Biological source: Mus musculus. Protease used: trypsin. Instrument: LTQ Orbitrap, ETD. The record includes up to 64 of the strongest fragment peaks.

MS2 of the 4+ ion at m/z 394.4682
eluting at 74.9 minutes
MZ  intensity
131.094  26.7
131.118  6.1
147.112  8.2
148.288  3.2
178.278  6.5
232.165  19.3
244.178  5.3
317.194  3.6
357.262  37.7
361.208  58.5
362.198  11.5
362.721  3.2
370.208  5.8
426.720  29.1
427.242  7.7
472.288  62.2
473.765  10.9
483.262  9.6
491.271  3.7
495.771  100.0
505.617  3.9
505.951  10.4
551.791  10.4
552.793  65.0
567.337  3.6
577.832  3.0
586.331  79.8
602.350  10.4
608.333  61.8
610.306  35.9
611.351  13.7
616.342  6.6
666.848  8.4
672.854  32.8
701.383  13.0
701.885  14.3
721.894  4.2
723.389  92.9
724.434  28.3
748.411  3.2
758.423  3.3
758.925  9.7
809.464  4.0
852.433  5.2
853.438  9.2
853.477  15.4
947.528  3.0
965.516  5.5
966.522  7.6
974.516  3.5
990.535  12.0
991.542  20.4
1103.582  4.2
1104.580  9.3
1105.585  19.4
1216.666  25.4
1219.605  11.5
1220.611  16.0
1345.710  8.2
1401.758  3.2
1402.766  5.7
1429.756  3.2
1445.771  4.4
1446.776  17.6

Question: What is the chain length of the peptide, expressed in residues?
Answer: Its length is 13 residues.

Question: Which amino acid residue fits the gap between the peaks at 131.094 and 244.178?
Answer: The gap equals 113.084 and corresponds to leucine or isoleucine (L/I), which has a residue mass of 113.084.

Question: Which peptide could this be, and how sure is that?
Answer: LTELHLEHNDLIK
Assignment confidence: 99%

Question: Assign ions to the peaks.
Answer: 131.094 z1+; 131.118 c1+; 147.112 y1+; 232.165 c2+; 244.178 z2+; 357.262 z3+; 361.208 c3+; 362.198 z6++; 362.721 c6++; 426.720 z7++; 427.242 c7++; 472.288 z4+; 483.262 z8++; 495.771 c8++; 551.791 z9++; 552.793 c9++; 586.331 z5+; 602.350 y5+; 608.333 z10++; 610.306 c10++; 611.351 c5+; 666.848 c11++; 672.854 z11++; 723.389 z6+; 724.434 c6+; 852.433 z7+; 853.438 z7+H+; 853.477 c7+; 965.516 z8+; 966.522 z8+H+; 990.535 c8+; 1103.582 z9+H+; 1104.580 c9+; 1216.666 z10+H+; 1219.605 c10+; 1220.611 c10+ iso1; 1345.710 z11+H+; 1445.771 c12+

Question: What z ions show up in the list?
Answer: z1, z2, z3, z4, z5, z6, z7, z8, z9, z10 and z11.